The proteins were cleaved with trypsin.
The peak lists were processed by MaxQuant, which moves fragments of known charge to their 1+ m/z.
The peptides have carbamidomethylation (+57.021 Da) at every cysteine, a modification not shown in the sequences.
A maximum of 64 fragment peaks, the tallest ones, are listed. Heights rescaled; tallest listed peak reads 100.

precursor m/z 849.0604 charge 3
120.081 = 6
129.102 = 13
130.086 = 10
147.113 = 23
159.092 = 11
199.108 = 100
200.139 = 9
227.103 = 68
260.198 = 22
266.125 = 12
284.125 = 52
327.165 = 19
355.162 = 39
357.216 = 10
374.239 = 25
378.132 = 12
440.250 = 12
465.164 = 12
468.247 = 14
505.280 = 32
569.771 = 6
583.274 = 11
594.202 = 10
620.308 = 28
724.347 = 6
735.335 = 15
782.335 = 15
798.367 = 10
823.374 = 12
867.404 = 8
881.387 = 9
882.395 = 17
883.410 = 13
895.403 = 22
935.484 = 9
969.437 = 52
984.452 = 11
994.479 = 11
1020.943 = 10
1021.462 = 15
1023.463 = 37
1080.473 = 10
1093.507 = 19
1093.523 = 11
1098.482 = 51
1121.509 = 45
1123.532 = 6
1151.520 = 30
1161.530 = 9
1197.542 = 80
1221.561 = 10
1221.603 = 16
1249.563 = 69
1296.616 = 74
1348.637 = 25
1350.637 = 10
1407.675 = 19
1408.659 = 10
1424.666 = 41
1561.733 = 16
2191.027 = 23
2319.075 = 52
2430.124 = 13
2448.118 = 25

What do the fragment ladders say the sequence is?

Precursor m/z 849.0604, charge 3+, neutral mass 2544.159 Da.

Series: y; read from: C-terminus; start: water plus a proton (19.018):
y1 147.113: +128.095 = K
y2 260.198: +113.085 = L/I
y3 374.239: +114.041 = N
y4 505.280: +131.041 = M
y5 620.308: +115.028 = D
y6 735.335: +115.027 = D
y7 882.395: +147.060 = F
y8 969.437: +87.042 = S
y9 1098.482: +129.045 = E
y10 1197.542: +99.060 = V
y11 1296.616: +99.074 = V
y12 1424.666: +128.050 = Q
y13 1561.733: +137.067 = H
y 2191.027: +629.294 = residues left unassigned
y 2319.075: +128.048 = a gap (could be Q, or A + G, in either order)
y 2448.118: +129.043 = E
Gap between the last y ion and the whole peptide (MH+): 97.05 = P

The b series is read from the N-terminus and starts from a proton (1.007):
b2 227.103: +226.096 = a gap (could be E + P, in either order)
b3 284.125: +57.022 = G
b4 355.162: +71.037 = A
b5 468.247: +113.085 = L/I
b6 583.274: +115.027 = D
b8 798.367: +215.093 = a gap (could be N + T, or Q + S, in either order)
b9 984.452: +186.085 = W
b10 1121.509: +137.057 = H
b11 1249.563: +128.054 = Q
b12 1348.637: +99.074 = V

Sequence with mass gaps: PEGALD[gap 215.093]WHQVVESFDDMNLK. Any L could be I.

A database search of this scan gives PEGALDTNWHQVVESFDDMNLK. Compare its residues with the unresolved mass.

TN weighs 215.091, for the gap of 215.093.
Peptide mass: 2544.159 Da (calculated).

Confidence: secure, 99%
Peaks accounted for: 120.08 [imm(F)], 129.10 [y1-H2O], 130.09 [y1-NH3], 147.11 [y1], 159.09 [imm(W)], 199.11 [a2], 227.10 [b2], 260.20 [y2], 266.13 [int(HQ)], 284.13 [b3], 327.17 [a4], 355.16 [b4], 357.22 [y3-NH3], 374.24 [y3], 378.13 [int(FDD)], 440.25 [a5], 465.16 [int(SFDD)], 468.25 [b5], 505.28 [y4], 583.27 [b6], 620.31 [y5], 724.35 [b13²⁺], 735.34 [y6], 798.37 [b8], 823.37 [b15-H2O²⁺], 882.40 [y7], 969.44 [y8], 984.45 [b9], 1020.94 [b18²⁺], 1080.47 [y9-H2O], 1093.51 [a10], 1098.48 [y9], 1121.51 [b10], 1151.52 [y20-NH3²⁺], 1197.54 [y10], 1221.56 [a11], 1249.56 [b11], 1296.62 [y11], 1348.64 [b12], 1424.67 [y12], 1561.73 [y13], 2191.03 [y18], 2319.08 [y20], 2430.12 [y21-H2O], 2448.12 [y21]